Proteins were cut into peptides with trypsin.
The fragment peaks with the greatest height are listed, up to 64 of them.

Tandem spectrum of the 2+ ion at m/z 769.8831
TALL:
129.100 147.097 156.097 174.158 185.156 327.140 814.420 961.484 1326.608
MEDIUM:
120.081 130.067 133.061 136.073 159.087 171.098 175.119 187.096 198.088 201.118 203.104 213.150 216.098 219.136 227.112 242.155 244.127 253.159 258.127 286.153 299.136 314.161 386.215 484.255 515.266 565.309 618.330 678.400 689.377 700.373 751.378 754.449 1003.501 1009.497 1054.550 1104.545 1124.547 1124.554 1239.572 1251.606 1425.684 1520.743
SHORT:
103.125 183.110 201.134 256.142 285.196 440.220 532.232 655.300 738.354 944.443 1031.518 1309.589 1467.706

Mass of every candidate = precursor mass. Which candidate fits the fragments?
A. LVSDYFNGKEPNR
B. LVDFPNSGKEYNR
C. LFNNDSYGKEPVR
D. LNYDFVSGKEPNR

A: LVSDYFNGKEPNR. Ion types: b and y; matched: 10 for A, 3 for B, 2 for C and 5 for D.

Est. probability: 0.99
Fragment ions: 120.081 is Imm-F | 136.073 is Imm-Y | 175.119 is y1 | 386.215 is y3 | 515.266 is y4 | 655.300 is y11-17^2+ | 700.373 is y6 | 814.420 is y7 | 961.484 is y8 | 1124.547 is y9 | 1239.572 is y10 | 1309.589 is y11-17 | 1326.608 is y11 | 1425.684 is y12